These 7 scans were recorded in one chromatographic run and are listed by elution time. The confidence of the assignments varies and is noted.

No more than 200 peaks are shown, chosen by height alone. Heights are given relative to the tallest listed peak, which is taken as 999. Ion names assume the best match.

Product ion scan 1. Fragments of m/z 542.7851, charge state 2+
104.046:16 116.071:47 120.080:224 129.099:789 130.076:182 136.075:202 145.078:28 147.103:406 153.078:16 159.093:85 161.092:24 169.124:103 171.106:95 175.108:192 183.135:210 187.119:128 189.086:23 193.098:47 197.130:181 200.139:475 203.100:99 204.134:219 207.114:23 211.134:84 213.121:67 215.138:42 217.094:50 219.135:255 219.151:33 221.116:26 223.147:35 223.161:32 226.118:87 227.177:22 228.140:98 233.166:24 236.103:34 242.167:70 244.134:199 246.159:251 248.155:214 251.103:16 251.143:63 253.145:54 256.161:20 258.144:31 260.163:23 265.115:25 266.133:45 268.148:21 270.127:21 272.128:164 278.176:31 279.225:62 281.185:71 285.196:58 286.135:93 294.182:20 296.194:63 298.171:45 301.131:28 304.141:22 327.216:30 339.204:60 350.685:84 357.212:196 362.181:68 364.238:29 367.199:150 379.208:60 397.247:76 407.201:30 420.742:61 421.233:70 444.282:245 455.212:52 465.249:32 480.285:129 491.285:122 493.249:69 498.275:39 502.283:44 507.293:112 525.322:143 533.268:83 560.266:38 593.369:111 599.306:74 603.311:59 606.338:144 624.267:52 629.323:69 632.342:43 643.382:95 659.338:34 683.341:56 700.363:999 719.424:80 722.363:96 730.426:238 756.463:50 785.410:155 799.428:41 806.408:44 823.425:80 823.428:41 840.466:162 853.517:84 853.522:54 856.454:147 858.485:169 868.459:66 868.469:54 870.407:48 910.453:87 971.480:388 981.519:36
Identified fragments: {"246.159": "y2", "258.144": "a3", "350.685": "y6 2+", "367.199": "b4-H2O", "455.212": "int. PIED", "603.311": "y5", "683.341": "y6-NH3", "700.363": "y6", "799.428": "y7", "856.454": "y8", "910.453": "b9", "971.480": "y9"}
Best candidate: IN[+0.9840]GVPIEDAR
Confidence: 99%
Also possible: none
Precursor error: -0.4 ppm
Cleavages seen: 7 of 9
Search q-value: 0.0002

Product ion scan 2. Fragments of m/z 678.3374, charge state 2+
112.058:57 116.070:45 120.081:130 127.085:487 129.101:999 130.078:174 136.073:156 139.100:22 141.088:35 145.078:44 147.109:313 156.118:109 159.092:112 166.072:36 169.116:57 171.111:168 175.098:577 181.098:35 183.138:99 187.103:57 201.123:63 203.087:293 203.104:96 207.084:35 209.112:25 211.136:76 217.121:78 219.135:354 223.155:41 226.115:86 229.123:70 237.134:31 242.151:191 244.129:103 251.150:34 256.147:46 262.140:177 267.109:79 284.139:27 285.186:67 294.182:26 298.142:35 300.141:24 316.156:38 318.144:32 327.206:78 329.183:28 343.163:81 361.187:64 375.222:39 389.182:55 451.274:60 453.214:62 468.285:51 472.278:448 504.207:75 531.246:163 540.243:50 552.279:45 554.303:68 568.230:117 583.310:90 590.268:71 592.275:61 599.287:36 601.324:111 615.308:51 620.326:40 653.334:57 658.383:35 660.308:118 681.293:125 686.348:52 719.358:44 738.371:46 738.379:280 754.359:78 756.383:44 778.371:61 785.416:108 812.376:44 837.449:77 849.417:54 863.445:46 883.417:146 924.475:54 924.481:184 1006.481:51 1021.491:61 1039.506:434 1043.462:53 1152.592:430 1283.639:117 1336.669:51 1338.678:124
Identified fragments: {"129.101": "y1-H2O", "203.087": "b2", "244.129": "y2-H2O", "262.140": "y2", "375.222": "y3", "453.214": "int. SVHE", "472.278": "y4", "583.310": "y5-H2O", "599.287": "b6-H2O", "601.324": "y5", "738.379": "y6", "754.359": "b7", "837.449": "y7", "924.481": "y8", "1021.491": "y9-H2O", "1039.506": "y9", "1152.592": "y10", "1283.639": "y11"}
Best candidate: AMLDSVHEPLDK with an M+1 precursor
Confidence: 99%
Also possible: none
Cleavages seen: 10 of 11
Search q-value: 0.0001

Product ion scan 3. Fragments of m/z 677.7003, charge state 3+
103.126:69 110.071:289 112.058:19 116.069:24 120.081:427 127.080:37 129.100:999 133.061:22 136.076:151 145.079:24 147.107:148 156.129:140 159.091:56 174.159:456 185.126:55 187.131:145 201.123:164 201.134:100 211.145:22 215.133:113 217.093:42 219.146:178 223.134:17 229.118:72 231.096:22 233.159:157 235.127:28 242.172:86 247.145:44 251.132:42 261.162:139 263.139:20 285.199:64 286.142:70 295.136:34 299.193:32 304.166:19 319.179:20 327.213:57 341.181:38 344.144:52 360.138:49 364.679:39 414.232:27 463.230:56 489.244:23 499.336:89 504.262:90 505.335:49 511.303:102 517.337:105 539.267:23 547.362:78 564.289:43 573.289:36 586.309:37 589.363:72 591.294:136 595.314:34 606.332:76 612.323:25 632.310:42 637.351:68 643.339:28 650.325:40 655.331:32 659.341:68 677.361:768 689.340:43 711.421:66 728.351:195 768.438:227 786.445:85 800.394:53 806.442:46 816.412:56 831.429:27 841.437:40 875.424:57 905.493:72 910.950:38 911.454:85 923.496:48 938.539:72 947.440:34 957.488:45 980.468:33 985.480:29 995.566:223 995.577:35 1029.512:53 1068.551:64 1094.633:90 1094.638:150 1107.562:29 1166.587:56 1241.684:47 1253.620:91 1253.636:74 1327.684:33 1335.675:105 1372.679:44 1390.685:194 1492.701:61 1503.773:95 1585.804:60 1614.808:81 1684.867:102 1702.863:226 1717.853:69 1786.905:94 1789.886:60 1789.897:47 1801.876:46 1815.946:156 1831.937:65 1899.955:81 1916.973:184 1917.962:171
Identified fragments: {"110.071": "H immonium", "286.142": "int. DAV", "414.232": "int. TLAQ", "677.361": "parent 3+", "768.438": "y7-H2O", "786.445": "y7", "816.412": "y14 2+", "905.493": "y8-H2O", "923.496": "y8", "1107.562": "b10", "1166.587": "y10", "1253.620": "y11", "1372.679": "y12-H2O", "1390.685": "y12", "1503.773": "y13", "1614.808": "y14-NH3", "1684.867": "y15-H2O", "1702.863": "y15", "1815.946": "y16", "1899.955": "y17-NH3", "1916.973": "y17", "1917.962": "y17 isotope"}
Best candidate: ITLAQIHSNEHDAVNLVR with an M+1 precursor
Confidence: 99%
Also possible: none
Cleavages seen: 10 of 17
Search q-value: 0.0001

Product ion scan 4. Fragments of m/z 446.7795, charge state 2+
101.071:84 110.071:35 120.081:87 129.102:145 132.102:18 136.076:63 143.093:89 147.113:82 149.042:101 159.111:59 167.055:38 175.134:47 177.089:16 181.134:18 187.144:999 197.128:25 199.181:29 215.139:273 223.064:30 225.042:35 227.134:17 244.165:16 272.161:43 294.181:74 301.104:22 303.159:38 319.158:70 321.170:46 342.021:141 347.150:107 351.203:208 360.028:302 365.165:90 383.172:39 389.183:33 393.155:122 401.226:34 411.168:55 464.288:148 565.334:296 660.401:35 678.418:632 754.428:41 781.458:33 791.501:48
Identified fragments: {"120.081": "F immonium", "129.102": "y1-H2O", "147.113": "y1", "187.144": "a2", "197.128": "b2-H2O", "215.139": "b2", "272.161": "int. TIG", "294.181": "y2", "351.203": "y3", "464.288": "y4", "565.334": "y5", "660.401": "y6-H2O", "678.418": "y6", "791.501": "y7"}
Best candidate: TLITIGFK
Confidence: 99%
Also possible: none
Precursor error: +1.7 ppm
Cleavages seen: 7 of 7
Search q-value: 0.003

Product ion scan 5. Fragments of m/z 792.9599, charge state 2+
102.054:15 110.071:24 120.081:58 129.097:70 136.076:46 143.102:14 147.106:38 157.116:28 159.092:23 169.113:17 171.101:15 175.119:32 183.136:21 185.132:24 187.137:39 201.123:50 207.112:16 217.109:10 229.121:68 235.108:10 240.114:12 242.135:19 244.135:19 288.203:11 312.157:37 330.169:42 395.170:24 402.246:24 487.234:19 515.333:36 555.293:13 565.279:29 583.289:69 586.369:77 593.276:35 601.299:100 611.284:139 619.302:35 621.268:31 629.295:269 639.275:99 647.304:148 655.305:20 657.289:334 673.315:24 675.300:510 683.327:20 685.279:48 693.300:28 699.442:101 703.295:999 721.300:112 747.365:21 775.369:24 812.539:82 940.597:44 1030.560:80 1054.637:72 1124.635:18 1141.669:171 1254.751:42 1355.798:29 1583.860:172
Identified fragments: {"102.054": "E immonium", "175.119": "y1", "201.123": "a2", "229.121": "b2", "288.203": "y2", "312.157": "b3-H2O", "330.169": "b3", "402.246": "y3", "515.333": "y4", "586.369": "y5", "699.442": "y6", "812.539": "y7", "940.597": "y8", "1054.637": "y9", "1124.635": "y10-NH3", "1141.669": "y10", "1254.751": "y11", "1355.798": "y12"}
Best candidate: VETLSNQLLALNLR with an M+1 precursor
Confidence: 99%
Also possible: none
Cleavages seen: 12 of 13
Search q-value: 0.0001

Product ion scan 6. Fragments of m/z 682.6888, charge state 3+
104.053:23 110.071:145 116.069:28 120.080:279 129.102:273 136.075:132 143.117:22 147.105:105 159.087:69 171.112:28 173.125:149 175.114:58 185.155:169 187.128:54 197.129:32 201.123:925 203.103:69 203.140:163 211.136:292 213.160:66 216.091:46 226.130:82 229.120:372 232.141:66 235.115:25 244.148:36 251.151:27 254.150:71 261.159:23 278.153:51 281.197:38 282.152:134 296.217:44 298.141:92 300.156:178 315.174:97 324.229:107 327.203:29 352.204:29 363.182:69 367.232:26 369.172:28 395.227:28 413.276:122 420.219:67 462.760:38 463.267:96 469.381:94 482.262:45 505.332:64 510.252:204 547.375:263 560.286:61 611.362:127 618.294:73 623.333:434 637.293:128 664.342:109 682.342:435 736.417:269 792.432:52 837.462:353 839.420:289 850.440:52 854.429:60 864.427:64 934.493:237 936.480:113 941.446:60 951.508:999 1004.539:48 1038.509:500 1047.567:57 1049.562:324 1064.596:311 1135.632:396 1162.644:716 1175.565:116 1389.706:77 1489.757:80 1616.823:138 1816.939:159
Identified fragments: {"104.053": "M immonium", "110.071": "H immonium", "120.080": "F immonium", "129.102": "y1-H2O", "201.123": "a2", "229.120": "b2", "278.153": "y2", "298.141": "b3-H2O", "560.286": "y5", "854.429": "y7", "941.446": "y8", "1038.509": "y9", "1175.565": "y10", "1389.706": "y12", "1616.823": "y14", "1816.939": "y16"}
Best candidate: DLSLNITLHPSFFGPQMK with an M+1 precursor
Confidence: 98%
Also possible: none
Cleavages seen: 9 of 17
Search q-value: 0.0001

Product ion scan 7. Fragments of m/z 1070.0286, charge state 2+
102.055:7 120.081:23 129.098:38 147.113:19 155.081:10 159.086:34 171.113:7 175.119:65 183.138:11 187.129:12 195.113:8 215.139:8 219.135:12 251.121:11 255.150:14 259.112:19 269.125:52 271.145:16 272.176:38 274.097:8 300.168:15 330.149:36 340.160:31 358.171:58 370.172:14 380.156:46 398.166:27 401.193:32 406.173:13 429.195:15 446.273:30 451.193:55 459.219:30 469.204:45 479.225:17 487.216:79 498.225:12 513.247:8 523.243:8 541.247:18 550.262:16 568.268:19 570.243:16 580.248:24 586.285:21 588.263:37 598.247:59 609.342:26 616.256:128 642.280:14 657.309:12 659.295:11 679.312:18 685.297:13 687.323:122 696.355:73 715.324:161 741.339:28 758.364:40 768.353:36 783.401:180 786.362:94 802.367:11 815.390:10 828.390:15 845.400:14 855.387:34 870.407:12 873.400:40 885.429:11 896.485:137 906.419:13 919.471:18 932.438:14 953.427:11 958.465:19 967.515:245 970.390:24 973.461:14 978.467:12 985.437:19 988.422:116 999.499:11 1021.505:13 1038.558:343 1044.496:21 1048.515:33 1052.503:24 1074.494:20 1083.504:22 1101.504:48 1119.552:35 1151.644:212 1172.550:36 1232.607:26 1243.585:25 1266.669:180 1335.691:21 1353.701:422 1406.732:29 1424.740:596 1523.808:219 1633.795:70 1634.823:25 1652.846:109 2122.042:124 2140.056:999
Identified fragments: {"102.055": "E immonium", "147.113": "y1", "340.160": "b3-H2O", "358.171": "b3", "459.219": "b4", "588.263": "b5", "741.339": "b7-NH3", "758.364": "b7", "999.499": "b9-H2O", "1048.515": "y9", "1119.552": "y10"}
Best candidate: NKDTEGIMKAITNSEVEEK with an M+3 precursor
Confidence: 70%
Also possible: none

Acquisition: Digestion enzyme: trypsin.